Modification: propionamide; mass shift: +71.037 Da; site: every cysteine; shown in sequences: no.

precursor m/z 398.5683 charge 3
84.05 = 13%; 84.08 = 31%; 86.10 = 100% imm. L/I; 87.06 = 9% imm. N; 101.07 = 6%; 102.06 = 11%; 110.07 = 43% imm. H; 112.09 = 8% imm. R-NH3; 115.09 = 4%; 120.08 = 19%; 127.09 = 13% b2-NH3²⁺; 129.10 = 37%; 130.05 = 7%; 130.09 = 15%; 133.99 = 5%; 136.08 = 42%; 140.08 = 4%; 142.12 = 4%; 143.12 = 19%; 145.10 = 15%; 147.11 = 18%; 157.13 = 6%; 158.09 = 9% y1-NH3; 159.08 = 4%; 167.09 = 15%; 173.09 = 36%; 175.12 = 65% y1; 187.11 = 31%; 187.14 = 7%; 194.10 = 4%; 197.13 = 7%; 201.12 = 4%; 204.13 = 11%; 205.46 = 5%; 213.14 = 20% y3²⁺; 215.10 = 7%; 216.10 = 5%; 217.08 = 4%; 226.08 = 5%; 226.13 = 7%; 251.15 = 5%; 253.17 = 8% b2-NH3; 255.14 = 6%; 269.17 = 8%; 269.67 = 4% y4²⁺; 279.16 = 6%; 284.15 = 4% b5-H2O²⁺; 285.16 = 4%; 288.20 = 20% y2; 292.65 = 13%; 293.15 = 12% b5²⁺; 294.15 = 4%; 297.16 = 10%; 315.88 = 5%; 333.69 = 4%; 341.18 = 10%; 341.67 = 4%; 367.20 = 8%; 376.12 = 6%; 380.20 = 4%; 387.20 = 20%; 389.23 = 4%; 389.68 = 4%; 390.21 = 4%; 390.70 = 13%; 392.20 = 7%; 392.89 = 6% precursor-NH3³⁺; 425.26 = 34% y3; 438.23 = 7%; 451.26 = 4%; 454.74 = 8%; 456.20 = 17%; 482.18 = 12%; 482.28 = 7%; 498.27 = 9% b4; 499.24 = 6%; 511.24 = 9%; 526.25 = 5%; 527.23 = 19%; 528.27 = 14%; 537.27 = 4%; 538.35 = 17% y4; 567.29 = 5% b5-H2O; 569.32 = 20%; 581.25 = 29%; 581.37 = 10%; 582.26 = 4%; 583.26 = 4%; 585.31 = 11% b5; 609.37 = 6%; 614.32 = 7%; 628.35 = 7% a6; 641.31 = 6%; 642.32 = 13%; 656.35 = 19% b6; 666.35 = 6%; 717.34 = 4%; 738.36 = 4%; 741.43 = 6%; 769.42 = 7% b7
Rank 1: IRNNSAIHIR
Probability: 0.99
Alternative assignments: -
Modified residues: none | Precursor error: +3.5 ppm | Explained intensity: 35% | Bonds covered: 6 of 9 | From protein: Ribonuclease P protein subunit p20 (POP7, O75817) | Protein positions: 124-133 | Taxon: Homo sapiens | Precursor neutral mass: 1192.683 Da

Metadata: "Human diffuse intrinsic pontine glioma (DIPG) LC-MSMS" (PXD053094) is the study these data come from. The sample was sourced from Homo sapiens. The peptides come from proteins digested with trypsin. For these measurements the instrument was Q Exactive HF and fragmentation was done by HCD.